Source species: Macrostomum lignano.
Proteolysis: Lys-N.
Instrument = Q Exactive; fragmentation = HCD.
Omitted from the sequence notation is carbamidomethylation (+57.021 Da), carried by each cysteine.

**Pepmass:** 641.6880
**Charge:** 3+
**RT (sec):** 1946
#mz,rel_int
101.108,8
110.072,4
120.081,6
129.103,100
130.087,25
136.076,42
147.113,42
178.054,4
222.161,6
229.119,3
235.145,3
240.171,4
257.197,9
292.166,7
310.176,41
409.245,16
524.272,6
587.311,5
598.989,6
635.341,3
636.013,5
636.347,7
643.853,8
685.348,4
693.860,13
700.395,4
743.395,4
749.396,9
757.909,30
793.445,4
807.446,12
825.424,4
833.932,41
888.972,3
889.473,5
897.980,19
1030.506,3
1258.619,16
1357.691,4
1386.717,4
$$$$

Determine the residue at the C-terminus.
Lysine (K).

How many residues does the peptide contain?
Residue count: 17.

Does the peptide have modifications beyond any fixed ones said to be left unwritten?
No, there is none to report.

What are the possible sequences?
- KKGAGERQFNGLLDVYK - secure

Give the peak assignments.
ion	m/z
y1	147.11
y2	310.18
y3	409.25
y4	524.27
y15^2	833.93
y16^2	897.98
y16^3	598.99
b2	257.20
b2^2	129.10
b11^2	587.31
b12^2	643.85
b13^2	700.40
b14^2	757.91
b16^2	888.97
y1-17	130.09
y2-18	292.17
y15-17^2	825.42
y16-17^2	889.47
b2-17	240.17
b12-17^2	635.34
b14-17^2	749.40
a1	101.11
precursor-17^3	636.01
LD internal	229.12
immonium F	120.08
immonium Y	136.08
precursor-17^3 isotope	636.35